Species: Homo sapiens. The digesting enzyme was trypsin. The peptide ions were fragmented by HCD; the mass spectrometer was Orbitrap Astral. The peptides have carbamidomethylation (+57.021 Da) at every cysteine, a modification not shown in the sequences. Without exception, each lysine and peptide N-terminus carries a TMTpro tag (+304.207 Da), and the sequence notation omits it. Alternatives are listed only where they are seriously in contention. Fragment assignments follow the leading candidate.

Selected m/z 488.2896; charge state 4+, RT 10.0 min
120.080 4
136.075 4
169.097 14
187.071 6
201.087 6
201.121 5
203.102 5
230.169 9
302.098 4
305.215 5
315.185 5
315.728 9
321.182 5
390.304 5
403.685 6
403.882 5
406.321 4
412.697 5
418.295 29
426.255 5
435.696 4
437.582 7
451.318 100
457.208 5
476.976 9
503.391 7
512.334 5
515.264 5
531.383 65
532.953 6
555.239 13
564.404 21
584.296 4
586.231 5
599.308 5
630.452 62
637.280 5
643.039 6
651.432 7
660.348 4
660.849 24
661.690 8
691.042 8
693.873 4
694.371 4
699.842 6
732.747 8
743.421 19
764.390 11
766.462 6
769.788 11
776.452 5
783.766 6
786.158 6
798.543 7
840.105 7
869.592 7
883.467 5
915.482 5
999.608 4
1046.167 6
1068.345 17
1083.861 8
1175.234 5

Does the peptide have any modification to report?
No reportable modification.

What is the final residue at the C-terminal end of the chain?
K, lysine.

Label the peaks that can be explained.
451.318 y1; 564.404 y2; 651.432 y3; 766.462 y4; 660.849 y10²⁺; 418.295 b1; 531.383 b2; 630.452 b3; 798.543 b5; 869.592 b6; 390.304 a1; 503.391 a2; 169.097 int(PA); 187.071 int(EG); 201.087 int(AE); 201.121 int(SL); 302.098 int(GED); 555.239 int(PAAEGE); 305.215 whole tag

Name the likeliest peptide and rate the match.
LLVPAAEGEDSLK (prob. 99%)

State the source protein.
KH domain-containing RNA-binding protein QKI (QKI, Q96PU8), residues 178 to 190.

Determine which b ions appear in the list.
b1, b2, b3, b5 and b6.

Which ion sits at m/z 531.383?
Ion: b2. m/z: 531.383. Corresponds to the first 2 residues (LL), charge 1+.

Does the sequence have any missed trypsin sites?
There are none.